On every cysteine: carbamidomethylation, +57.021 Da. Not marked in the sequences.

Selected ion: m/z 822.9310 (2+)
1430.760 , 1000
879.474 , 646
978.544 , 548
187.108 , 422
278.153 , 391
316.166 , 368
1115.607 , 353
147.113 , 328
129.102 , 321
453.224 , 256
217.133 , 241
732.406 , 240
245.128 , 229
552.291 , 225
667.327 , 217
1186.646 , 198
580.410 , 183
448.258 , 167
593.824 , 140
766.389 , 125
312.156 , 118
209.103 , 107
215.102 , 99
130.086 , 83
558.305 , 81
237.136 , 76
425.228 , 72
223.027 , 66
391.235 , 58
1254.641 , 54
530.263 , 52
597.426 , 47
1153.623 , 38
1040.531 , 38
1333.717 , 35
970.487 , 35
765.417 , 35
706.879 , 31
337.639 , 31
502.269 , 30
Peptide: DVPFAHVFGNLGLMK, secure, 99%
Chemical formula: C77H117N19O19S
Error: -1.2 ppm
Matched intensity: 94%
Bonds covered: 13 of 14
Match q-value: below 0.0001
Measured neutral mass: 1643.847 Da
Labelled peaks: 129.102 y1-H2O, 130.086 y1-NH3, 147.113 y1, 187.108 a2, 209.103 internal AH, 215.102 b2, 217.133 internal PF-CO, 237.136 internal HV, 245.128 internal PF, 278.153 y2, 312.156 b3, 316.166 internal PFA, 391.235 y3, 448.258 y4, 453.224 internal PFAH, 502.269 a5, 530.263 b5, 552.291 internal PFAHV, 558.305 y10²⁺, 593.824 y11²⁺, 667.327 b6, 732.406 y7, 765.417 y14²⁺, 766.389 b7, 879.474 y8, 970.487 b9, 978.544 y9, 1115.607 y10, 1186.646 y11, 1254.641 b12, 1333.717 y12, 1430.760 y13

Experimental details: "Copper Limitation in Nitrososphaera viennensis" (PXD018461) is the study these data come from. Biological source: Nitrososphaera viennensis EN76. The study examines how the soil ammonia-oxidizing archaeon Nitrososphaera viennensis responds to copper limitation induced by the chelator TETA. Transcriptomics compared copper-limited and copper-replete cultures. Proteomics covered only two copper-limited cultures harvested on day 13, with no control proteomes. Experimental condition: strain: EN76; material: cells; treatment: copper limitation (TETA chelator); time: 13 days; extract: TRIzol protein extract. Proteins were subjected to digestion with trypsin. The mass spectrometer used for acquisition was Q Exactive Plus. Fragment peaks have been charge-reduced to 1+ wherever their charge could be determined.